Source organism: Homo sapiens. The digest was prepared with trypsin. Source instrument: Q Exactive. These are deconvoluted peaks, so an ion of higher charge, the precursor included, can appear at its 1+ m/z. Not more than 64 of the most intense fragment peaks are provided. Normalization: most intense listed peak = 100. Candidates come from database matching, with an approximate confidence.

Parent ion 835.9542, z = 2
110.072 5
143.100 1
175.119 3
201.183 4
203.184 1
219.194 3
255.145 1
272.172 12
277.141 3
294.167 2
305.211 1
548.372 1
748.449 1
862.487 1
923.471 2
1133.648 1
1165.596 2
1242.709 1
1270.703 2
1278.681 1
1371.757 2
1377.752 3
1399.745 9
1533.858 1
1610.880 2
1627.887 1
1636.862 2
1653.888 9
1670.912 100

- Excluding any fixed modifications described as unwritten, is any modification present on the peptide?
  None to report.

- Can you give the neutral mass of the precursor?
  1669.894 Da, calculated as (m/z − 1.00728) × 2.

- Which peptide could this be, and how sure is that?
  HRVILENIASHEPR
Match probability: 0.99

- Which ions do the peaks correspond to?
  y1+: 175.119
y2+: 272.172
y8+: 923.471
y10+: 1165.596
y11+: 1278.681
y12+: 1377.752
y13+: 1533.858
b2+: 294.167
b6+: 748.449
b7+: 862.487
b10+: 1133.648
b11+: 1270.703
b12+: 1399.745
y2-NH3+: 255.145
b2-NH3+: 277.141
a11+: 1242.709
a12+: 1371.757
parent+: 1670.912
H immonium: 110.072